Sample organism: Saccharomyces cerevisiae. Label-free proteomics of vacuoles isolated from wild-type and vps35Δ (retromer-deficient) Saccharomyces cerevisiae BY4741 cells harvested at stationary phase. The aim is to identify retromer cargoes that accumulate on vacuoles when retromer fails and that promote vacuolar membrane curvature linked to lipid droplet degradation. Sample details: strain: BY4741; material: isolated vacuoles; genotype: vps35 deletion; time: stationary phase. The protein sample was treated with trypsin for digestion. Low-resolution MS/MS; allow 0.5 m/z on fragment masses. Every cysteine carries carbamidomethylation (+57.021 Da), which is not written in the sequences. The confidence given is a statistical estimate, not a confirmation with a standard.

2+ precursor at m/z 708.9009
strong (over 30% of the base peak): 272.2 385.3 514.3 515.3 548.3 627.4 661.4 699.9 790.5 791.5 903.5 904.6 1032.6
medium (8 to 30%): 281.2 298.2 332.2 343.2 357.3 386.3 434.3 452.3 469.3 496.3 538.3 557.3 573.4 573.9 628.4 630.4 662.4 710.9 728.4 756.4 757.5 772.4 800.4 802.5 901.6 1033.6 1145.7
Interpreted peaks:
b3	272.2
a4	357.3
b4	385.3
y4	434.3
y8 2+	452.3
b5-H2O	496.3
b5	514.3
y5	548.3
y10 2+	573.4
b6	627.4
b6 M+1	628.4
y6	661.4
y6 M+1	662.4
prec-H2O 2+	699.9
a7	728.4
b7	756.4
y7-H2O	772.4
y7	790.5
y7 M+1	791.5
y8	903.5
y9	1032.6
y9 M+1	1033.6
y10	1145.7
Peptide candidates:
1) TGLLELEINSISK, probability 0.99
Modified residues: none
Chemical formula: C62H109N15O22
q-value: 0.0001
Protein: Phospholipid-transporting ATPase NEO1 (NEO1, P40527)
Position in protein: 404-416